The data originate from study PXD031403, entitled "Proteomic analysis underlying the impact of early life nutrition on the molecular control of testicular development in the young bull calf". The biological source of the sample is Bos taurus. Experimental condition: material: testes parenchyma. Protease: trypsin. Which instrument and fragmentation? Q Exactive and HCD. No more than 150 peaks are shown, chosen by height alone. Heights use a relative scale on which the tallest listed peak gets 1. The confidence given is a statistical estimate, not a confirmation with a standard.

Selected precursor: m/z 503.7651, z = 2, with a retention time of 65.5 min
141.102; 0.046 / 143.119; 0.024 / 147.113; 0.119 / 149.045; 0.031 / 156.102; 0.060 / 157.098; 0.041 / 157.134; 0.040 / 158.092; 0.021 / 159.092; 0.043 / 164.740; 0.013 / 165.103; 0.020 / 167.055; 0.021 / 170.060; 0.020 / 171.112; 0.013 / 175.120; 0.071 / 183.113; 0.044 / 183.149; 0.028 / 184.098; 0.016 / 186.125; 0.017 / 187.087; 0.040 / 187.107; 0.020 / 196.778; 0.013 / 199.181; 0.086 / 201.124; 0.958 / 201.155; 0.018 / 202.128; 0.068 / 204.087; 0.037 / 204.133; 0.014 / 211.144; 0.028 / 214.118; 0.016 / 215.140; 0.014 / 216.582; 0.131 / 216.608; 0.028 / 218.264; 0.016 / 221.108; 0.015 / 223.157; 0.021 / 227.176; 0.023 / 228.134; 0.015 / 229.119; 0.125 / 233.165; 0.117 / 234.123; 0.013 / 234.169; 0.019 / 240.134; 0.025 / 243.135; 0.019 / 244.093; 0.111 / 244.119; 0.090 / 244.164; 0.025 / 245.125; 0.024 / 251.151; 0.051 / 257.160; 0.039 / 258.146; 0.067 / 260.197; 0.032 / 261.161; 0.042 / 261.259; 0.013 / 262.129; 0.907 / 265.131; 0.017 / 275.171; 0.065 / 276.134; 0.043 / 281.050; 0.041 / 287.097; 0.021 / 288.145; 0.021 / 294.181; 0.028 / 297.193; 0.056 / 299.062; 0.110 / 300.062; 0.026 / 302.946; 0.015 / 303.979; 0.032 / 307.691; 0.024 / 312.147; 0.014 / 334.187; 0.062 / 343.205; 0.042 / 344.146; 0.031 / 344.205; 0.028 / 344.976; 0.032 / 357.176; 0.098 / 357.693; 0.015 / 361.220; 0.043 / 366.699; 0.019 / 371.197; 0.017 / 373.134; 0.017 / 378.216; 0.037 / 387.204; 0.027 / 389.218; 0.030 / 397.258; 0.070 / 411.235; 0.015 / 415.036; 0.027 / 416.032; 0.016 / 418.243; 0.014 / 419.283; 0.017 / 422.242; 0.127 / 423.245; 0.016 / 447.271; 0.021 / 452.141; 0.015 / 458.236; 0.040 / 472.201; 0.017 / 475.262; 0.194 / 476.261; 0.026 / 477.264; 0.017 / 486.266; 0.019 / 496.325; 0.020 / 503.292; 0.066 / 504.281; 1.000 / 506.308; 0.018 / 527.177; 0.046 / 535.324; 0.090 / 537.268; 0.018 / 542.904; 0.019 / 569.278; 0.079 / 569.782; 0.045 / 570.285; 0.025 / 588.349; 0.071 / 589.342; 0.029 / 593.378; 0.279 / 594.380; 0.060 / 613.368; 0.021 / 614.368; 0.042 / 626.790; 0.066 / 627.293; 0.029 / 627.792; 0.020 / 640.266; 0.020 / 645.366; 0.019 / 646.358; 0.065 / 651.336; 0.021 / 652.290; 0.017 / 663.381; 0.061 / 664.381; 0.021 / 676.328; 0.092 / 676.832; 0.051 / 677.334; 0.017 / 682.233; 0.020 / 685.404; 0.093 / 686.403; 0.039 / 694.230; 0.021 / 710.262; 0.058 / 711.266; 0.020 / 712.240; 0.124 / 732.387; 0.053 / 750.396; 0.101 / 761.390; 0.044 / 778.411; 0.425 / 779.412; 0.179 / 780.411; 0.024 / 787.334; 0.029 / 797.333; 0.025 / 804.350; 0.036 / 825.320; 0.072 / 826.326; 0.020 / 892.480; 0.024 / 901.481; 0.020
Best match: DIDQLFQK
Est. probability: 0.99
Mods: none; Formula: C45H71N11O15; Precursor mass error: +2.5 ppm; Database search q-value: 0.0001
Assignments: 147.113 y1, 201.124 a2, 202.128 a2 13C, 229.119 b2, 257.160 y2-H2O, 258.146 y2-NH3, 275.171 y2, 344.146 b3, 357.176 IDQ internal, 422.242 y3, 423.245 y3 13C, 472.201 b4, 535.324 y4, 646.358 y5-NH3, 663.381 y5, 664.381 y5 13C, 761.390 y6-NH3, 778.411 y6, 779.412 y6 13C, 780.411 y6 13C2
Apparently also in the isolation window: LFQEDNGLPVHLK, charge 3, m/z 503.94; its peaks: 260.197 y2, 261.161 b2, 389.218 b3, 397.258 y3, 496.325 y4, 593.378 y5, 804.350 b7